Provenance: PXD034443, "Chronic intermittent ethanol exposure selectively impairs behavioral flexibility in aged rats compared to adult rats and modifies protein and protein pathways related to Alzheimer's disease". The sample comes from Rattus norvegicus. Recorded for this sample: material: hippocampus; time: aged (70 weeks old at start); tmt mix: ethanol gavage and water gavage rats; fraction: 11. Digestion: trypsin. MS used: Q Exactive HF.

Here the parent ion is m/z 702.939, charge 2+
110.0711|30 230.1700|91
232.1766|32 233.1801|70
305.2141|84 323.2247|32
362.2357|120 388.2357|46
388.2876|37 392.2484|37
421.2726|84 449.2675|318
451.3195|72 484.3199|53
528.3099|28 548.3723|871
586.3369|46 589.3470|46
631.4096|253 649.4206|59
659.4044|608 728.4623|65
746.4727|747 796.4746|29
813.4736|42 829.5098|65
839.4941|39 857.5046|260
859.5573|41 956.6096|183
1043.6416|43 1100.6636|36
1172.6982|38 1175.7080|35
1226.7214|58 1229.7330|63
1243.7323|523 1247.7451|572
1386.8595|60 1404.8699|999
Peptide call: (tmtpro)-GSPLPTPK(tmtpro) [0.99]
Modifications: a TMTpro tag on the N-terminus and a TMTpro tag on K8
Theoretical neutral mass: 1403.8633 Da
Explained intensity: 71%
From protein: Serine/threonine-protein kinase BRSK2 (Brsk2, D3ZML2)
Protein positions: 439-446
Peak annotations:
305.2141: intact tag
362.2357: b1
421.2726: a2
449.2675: b2
451.3195: y1
528.3099: b3-H2O
548.3723: y2
631.4096: y3-H2O
649.4206: y3
659.4044: b4
728.4623: y4-H2O
746.4727: y4
829.5098: a6
839.4941: b6-H2O
857.5046: b6
859.5573: y5
956.6096: y6
1043.6416: y7
1404.8699: prec